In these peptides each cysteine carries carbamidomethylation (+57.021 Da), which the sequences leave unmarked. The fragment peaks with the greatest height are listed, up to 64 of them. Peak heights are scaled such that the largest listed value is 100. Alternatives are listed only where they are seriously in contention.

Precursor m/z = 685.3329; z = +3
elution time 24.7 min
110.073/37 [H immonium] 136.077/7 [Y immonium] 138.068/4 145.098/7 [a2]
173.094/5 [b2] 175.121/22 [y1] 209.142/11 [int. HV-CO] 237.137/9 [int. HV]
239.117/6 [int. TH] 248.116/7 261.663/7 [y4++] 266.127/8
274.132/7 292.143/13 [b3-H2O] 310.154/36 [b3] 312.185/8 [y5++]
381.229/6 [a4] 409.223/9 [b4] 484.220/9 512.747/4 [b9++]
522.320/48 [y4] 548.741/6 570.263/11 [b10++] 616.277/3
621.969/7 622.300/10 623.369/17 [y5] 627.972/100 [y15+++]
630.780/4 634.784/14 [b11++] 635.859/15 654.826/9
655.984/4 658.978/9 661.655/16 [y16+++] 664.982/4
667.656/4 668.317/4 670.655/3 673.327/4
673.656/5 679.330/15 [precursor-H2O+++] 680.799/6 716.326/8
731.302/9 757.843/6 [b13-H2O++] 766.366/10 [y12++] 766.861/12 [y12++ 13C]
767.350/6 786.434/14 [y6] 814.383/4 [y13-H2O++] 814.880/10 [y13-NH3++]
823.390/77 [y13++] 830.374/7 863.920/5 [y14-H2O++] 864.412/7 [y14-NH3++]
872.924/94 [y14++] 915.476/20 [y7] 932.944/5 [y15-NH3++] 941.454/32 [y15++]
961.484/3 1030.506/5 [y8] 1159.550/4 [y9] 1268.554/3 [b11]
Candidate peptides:
- ATHVNTRDEDEYTPLHR, high
PTMs: none
Calculated monoisotopic mass: 2052.9613 Da
Precursor error: +7.6 ppm
Share of listed intensity explained: 81%
Protein match: Ankyrin repeat domain-containing protein 49 (ANKRD49, Q8WVL7)
Observed mass: 2052.977 Da

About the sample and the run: The analysed material came from Homo sapiens. Protein cleavage by trypsin. Fragmentation = HCD.